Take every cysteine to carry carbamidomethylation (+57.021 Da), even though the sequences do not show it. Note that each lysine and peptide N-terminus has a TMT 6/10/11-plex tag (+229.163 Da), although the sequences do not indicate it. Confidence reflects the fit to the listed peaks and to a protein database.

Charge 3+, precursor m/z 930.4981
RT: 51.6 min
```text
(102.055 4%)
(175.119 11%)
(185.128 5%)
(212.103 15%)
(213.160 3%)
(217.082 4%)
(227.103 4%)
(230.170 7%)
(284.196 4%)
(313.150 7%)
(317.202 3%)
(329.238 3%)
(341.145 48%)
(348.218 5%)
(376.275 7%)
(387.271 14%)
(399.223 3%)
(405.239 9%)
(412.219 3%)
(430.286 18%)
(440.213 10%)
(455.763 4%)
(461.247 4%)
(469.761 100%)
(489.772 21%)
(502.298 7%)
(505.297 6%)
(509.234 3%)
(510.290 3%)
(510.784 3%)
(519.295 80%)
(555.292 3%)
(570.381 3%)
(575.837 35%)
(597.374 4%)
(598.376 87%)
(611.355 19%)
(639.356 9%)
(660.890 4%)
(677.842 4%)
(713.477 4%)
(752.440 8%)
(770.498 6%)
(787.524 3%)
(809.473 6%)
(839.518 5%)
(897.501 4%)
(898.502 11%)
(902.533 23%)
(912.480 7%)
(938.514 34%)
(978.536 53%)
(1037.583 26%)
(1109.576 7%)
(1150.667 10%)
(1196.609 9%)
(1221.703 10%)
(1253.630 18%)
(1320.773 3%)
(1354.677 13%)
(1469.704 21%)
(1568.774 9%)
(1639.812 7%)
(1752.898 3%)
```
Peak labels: 102.06 = imm. E | 175.12 = y1 | 185.13 = internal LA | 212.10 = internal PN | 213.16 = internal VL | 217.08 = internal DT | 227.10 = internal PE | 230.17 = whole tag | 284.20 = internal VLA | 317.20 = b1 | 341.15 = internal PNE | 387.27 = y3 | 399.22 = internal LAVD | 430.29 = b2 | 440.21 = internal PNEV | 489.77 = y8²⁺ | 502.30 = y4 | 509.23 = internal PAPNE | 555.29 = y9²⁺ | 570.38 = a4 | 598.38 = b4 | 639.36 = y5 | 677.84 = y12²⁺ | 752.44 = y6 | 809.47 = b6 | 938.51 = b7 | 978.54 = y8 | 1037.58 = b8 | 1109.58 = y9 | 1150.67 = b9 | 1196.61 = y10 | 1221.70 = b10 | 1253.63 = y11 | 1320.77 = b11 | 1354.68 = y12 | 1469.70 = y13 | 1568.77 = y14 | 1639.81 = y15 | 1752.90 = y16
First choice: SLPAPNEVLAVDTGSMPELHDLVR (firm, 99%)
Explained intensity: 59%
Backbone bonds with an ion: 19 of 23
Source protein: Class II fructose-bisphosphate aldolase (DQK91_13080, A0A6P1ZFB1)
Protein positions: 137-160
Precursor neutral mass: 2788.472 Da
Order taken from the database: P3-A4, P5-N6, P17-E18, L22-V23

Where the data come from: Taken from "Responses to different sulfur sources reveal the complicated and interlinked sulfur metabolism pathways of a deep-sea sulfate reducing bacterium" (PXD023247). The material is from Oceanidesulfovibrio marinus. The sample: run type: fraction series; strain: CS1; material: cells. The proteins were cleaved with trypsin. Fragment spectra were generated by HCD and measured on Q Exactive Plus.